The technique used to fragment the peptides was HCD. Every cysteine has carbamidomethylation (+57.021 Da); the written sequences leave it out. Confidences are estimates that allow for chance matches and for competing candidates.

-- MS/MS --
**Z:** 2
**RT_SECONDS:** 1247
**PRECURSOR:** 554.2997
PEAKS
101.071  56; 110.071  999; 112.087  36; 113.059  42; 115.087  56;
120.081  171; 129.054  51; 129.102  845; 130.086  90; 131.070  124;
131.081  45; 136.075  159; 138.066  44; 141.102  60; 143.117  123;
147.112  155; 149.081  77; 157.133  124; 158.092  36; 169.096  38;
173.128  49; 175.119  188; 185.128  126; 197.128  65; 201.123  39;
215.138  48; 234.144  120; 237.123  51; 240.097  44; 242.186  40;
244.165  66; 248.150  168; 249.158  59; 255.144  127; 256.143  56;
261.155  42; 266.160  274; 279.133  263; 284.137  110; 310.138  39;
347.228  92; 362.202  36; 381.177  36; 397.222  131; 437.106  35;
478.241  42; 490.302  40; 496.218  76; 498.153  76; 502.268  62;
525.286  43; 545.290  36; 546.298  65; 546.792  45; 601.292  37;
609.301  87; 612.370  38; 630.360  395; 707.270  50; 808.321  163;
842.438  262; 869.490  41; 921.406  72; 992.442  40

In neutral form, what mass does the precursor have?
Mass (neutral) 1106.585 Da, computed as (m/z − 1.00728) × 2.

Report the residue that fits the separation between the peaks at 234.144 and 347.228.
With a residue mass of 113.084, leucine or isoleucine (L/I) matches the gap of 113.084.

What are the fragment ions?
ion	m/z
Imm-H	110.07
y1-H2O	129.10
y1-NH3	130.09
y1	147.11
y2	234.14
b2-H2O	248.15
b2	266.16
int. PDP	310.14
y3	347.23
int. PWL	397.22
b4	478.24
int. PDPW	496.22
precursor-H2O++	545.29
int. PDPWL	609.30
y5	630.36
y7	842.44

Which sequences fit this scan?
HKPDPWLSK
Confidence: 99%